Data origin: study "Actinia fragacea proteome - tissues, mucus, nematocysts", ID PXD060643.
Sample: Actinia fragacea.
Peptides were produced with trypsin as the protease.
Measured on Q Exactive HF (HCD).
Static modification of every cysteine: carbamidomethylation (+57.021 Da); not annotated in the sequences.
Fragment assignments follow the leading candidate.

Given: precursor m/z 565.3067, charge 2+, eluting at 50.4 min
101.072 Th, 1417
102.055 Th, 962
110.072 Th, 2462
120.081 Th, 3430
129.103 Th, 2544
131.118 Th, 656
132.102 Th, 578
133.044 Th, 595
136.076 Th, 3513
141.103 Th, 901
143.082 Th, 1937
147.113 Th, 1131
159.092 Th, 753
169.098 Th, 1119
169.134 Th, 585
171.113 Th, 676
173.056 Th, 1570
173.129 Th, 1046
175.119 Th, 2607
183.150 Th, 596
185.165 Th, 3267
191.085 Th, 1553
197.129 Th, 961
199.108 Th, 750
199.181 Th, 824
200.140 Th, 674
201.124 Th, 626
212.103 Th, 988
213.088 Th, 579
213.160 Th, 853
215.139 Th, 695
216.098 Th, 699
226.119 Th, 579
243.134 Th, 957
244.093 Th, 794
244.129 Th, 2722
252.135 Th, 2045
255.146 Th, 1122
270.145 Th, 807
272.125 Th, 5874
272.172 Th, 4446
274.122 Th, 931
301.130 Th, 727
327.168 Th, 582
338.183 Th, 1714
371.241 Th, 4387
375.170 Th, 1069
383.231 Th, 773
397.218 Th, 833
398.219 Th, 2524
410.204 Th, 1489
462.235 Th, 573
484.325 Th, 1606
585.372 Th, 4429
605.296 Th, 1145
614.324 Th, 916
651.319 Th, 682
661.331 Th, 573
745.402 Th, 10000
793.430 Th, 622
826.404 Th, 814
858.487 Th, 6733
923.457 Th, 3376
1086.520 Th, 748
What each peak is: 175.119 y1 +R; 272.172 y2 +P; 371.241 y3 +V; 484.325 y4 +L; 585.372 y5 +T; 745.402 y6 +C; 858.487 y7 +I; 173.056 b2 +DG; 272.125 b3 +V; 255.146 y2-NH3; 244.129 a3; 169.134 int. VP-CO; 185.165 int. VI-CO; 197.129 int. VP; 213.160 int. VI; 215.139 int. TL; 274.122 int. IC; 375.170 int. ICT; 133.044 imm C(cam)
Peptide matches:
* DGVICTLVPR (0.99)
Modifications: only the fixed ones
Molecular formula: C48H84N14O15S
Calculated mass: 1128.5961 Da
Error: +2.4 ppm
Share of listed intensity explained: 50%
Bonds covered: 8 of 9
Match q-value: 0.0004
Protein: Cholesterol 24-hydroxylase (LOC116291041, A0A6P8HMZ7)
Location: 486-495
Observed mass: 1128.599 Da
Stretches of unproven order: D1-G2